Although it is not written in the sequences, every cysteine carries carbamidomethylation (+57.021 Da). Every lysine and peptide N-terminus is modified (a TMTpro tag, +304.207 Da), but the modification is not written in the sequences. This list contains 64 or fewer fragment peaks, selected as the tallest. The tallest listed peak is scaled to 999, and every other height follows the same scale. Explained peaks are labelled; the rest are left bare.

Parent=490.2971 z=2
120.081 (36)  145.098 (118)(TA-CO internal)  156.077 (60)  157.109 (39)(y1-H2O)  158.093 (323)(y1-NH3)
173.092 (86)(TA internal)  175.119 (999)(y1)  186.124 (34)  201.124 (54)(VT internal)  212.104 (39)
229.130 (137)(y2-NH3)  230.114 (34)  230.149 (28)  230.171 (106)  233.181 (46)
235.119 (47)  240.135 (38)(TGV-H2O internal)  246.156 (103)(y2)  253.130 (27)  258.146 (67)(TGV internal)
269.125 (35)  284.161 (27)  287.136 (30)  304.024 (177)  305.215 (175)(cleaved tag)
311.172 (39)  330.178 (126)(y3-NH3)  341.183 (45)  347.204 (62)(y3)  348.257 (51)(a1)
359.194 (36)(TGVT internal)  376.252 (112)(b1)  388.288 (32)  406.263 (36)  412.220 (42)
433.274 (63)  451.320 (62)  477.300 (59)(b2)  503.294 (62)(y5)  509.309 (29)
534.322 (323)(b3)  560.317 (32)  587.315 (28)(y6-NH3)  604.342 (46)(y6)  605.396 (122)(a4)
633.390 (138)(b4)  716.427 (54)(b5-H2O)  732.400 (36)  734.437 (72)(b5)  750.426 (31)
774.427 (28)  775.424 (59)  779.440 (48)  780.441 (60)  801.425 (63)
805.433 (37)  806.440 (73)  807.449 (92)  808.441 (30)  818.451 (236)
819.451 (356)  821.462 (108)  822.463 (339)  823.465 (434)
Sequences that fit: {"ATGVTAR": 0.98}
Elemental formula: C35[13C]7H75N11[15N]2O13
Explained intensity: 52%
Bond coverage: 6 of 6
Species: Rattus norvegicus
Stretches of unproven order: none

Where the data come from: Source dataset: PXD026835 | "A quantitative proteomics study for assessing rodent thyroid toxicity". Sampled organism(s): Rattus norvegicus. Male Wistar rats were fed the direct thyroid toxicant propylthiouracil or the indirect toxicant phenytoin at two doses for 2 or 4 weeks, or 4 weeks plus 2 weeks recovery, with vehicle-diet controls, to study thyroid toxicity by multi-omics. Liver and thyroid proteomes were measured in TMTpro 16-plex mixes, each combining treatment groups, controls and a pooled reference. The runs here are the two fractions of one liver TMT mix. The sample: strain: Wistar (RjHan:WI), male; material: liver; fraction: 1. Digestion protease: trypsin. The instrument was Q Exactive HF, and the fragmentation method was HCD.